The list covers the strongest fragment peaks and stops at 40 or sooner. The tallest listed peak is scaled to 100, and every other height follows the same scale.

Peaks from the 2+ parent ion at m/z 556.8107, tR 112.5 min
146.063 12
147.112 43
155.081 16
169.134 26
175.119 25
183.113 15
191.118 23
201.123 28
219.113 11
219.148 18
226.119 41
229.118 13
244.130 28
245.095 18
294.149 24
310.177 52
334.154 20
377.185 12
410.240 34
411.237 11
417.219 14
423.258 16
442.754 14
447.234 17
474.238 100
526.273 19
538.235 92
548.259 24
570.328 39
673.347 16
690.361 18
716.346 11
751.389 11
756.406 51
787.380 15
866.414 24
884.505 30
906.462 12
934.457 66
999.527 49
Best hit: IDKWFLYK
Confidence: high, 99%
Calculated monoisotopic mass: 1111.6066 Da
Mass error: +0.2 ppm
Protein's organism: Rattus norvegicus
Precursor neutral mass: 1111.607 Da
Cleavage: one end was not made by the enzyme
Residues whose order the peaks leave open: none
Assigned peaks:
147.11,y1 +K
310.18,y2 +Y
423.26,y3 +L
570.33,y4 +F
756.41,y5 +W
884.51,y6 +K
442.75,y6 2+
999.53,y7 +D
229.12,b2 +ID
690.36,b5 +KWF
201.12,a2

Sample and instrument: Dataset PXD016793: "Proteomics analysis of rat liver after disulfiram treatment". The sample derives from Rattus norvegicus. The sample: strain: Sprague-Dawley; material: liver; treatment: disulfiram; dose: 100 mg/kg body weight; medium: standard diet; time: 12 weeks. Enzyme used for proteolysis: trypsin. Which instrument and fragmentation? Q Exactive and HCD.